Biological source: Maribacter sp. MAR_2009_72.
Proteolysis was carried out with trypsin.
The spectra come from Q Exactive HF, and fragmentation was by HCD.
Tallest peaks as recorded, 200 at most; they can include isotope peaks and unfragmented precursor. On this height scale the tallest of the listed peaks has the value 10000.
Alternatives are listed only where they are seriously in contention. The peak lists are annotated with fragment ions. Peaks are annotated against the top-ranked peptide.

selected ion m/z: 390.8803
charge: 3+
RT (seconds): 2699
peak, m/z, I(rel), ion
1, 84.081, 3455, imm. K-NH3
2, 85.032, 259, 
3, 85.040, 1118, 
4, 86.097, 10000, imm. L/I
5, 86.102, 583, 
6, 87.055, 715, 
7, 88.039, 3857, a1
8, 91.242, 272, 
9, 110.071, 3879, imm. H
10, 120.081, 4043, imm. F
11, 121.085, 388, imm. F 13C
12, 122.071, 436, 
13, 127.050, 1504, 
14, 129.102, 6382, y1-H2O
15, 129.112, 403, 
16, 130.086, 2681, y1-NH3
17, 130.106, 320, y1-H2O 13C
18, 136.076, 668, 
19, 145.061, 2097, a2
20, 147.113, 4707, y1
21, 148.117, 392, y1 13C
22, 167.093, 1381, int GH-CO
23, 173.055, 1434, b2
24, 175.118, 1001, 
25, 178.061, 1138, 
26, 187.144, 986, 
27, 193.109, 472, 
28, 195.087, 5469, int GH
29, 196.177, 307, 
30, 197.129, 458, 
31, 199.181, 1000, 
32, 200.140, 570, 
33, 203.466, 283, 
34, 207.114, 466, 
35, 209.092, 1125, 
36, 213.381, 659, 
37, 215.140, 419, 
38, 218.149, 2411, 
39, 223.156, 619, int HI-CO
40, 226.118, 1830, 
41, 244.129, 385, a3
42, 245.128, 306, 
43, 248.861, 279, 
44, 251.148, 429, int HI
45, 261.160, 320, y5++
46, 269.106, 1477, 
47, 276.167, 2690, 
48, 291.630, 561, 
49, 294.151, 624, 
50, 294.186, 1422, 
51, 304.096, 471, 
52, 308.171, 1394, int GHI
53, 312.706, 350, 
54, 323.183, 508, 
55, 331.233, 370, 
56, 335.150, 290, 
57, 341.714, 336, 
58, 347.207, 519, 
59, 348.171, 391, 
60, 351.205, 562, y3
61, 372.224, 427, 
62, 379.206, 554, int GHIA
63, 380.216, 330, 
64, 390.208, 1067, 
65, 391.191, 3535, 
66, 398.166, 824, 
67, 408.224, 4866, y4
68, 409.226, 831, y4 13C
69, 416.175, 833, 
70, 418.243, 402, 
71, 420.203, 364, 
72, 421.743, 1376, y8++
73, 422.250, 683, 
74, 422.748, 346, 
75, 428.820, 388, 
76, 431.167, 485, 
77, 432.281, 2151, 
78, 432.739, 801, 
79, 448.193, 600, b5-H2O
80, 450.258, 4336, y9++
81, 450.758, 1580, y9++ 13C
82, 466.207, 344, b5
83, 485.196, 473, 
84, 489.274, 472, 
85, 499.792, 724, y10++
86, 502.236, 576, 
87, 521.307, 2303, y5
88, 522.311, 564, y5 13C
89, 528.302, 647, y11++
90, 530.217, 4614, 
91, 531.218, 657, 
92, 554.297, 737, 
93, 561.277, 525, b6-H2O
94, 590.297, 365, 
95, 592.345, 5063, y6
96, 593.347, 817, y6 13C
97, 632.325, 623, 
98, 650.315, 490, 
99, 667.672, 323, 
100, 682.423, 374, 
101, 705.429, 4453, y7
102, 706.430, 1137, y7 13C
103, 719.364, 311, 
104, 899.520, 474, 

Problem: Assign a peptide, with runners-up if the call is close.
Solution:
* DGVGHIALGGFK - very high
Further peaks fit a co-eluting peptide: HMFNPLTIAK (3+), giving 218.149 y2 | 269.106 b2 | 331.233 y3 | 416.175 b3 | 432.281 y4 | 530.217 b4